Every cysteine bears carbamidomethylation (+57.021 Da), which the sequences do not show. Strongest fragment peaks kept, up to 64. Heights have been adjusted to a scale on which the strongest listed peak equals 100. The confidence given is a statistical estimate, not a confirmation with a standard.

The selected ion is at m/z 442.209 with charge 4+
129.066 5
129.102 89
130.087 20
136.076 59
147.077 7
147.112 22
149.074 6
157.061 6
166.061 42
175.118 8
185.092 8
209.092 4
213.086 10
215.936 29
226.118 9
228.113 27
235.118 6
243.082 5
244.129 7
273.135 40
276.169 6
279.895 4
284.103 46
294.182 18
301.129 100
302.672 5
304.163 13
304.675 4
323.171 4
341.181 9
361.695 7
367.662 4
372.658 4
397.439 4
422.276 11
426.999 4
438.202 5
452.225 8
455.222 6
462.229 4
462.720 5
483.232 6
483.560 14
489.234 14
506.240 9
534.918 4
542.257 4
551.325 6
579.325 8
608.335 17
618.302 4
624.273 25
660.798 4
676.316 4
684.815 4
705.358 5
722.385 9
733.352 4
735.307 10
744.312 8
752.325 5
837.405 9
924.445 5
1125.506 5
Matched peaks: [(129.102, "y1-H2O+"), (130.087, "y1-NH3+"), (136.076, "Y immonium"), (147.112, "y1+"), (185.092, "int PD-CO"), (213.086, "int PD"), (235.118, "int HP"), (244.129, "int DK"), (273.135, "a2+"), (276.169, "y2-H2O+"), (294.182, "y2+"), (301.129, "b2+"), (304.675, "y5++"), (341.181, "int PDK"), (361.695, "y6++"), (422.276, "y3+"), (455.222, "int PDKN"), (462.720, "y8++"), (489.234, "y13+++"), (506.240, "y9++"), (534.918, "y14+++"), (542.257, "int PDKNS"), (551.325, "y4+"), (608.335, "y5+"), (618.302, "y11-H2O++"), (624.273, "b5-NH3+"), (676.316, "y12-NH3++"), (684.815, "y12++"), (705.358, "y6-NH3+"), (722.385, "y6+"), (733.352, "y13++"), (837.405, "y7+"), (924.445, "y8+"), (1125.506, "y10+")]
Assignment: YHPDKNSSDNGEKFK (99%)
Modified residues: none | Elemental formula: C76H112N22O27 | Monoisotopic mass: 1764.8067 Da | Matched intensity: 64% | Source protein: DnaJ subfamily A (EmuJ_000101800, A0A087VYQ3) | Neutral mass: 1764.807 Da

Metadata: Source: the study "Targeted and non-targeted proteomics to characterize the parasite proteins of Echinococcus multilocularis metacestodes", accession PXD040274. Sample origin: Echinococcus multilocularis. The enzyme used for digestion was trypsin. Which fragmentation method? HCD.